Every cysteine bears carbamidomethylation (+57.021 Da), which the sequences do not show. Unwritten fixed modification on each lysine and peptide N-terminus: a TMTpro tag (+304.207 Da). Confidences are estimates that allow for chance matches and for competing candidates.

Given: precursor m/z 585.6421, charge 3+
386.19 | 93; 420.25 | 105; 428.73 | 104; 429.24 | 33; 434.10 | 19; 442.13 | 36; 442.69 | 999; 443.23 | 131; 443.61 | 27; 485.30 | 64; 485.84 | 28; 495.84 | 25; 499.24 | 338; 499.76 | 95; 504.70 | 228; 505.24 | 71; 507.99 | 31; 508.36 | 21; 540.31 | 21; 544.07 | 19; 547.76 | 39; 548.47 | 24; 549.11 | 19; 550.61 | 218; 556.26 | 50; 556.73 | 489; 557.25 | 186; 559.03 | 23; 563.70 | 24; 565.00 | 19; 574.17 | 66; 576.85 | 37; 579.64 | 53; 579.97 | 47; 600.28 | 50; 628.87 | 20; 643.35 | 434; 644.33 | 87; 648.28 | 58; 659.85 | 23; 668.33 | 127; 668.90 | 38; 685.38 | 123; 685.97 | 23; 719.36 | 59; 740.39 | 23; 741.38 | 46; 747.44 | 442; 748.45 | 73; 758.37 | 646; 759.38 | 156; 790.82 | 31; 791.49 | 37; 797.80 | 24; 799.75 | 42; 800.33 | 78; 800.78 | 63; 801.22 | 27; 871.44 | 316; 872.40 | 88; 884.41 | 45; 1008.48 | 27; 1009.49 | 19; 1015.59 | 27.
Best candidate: DNGGVHIN(+0.98)SGIPNR - confident
Modifications: deamidation on N8
Formula: C67[13C]7H120N22[15N]2O25
Error: +0.7 ppm
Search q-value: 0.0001
Observed mass: 1753.904 Da
Interpreted peaks: 386.19 (y3); 556.26 (y5); 643.35 (y6); 758.37 (y7); 871.44 (y8); 1008.48 (y9); 504.70 (y9^2+); 668.33 (y13^2+); 420.25 (b1); 648.28 (b4); 747.44 (b5); 884.41 (b6); 442.69 (b6^2+); 499.76 (b7^2+); 556.73 (b8^2+); 600.28 (b9^2+); 685.38 (b11^2+); 740.39 (y7-18); 644.33 (y6 iso1); 748.45 (b5 iso1); 759.38 (y7 iso1); 872.40 (y8 iso1); 1009.49 (y9 iso1)

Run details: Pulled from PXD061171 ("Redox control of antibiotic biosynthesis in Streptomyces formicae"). Taxonomy: Streptomyces formicae. Sample details: material: whole-cell biomass; medium: SFM agar; time: 5 days growth. Protein cleavage by trypsin. Instrument and fragmentation method: Orbitrap Eclipse, CID. Fragment masses are of low resolution, good to about 0.5 m/z.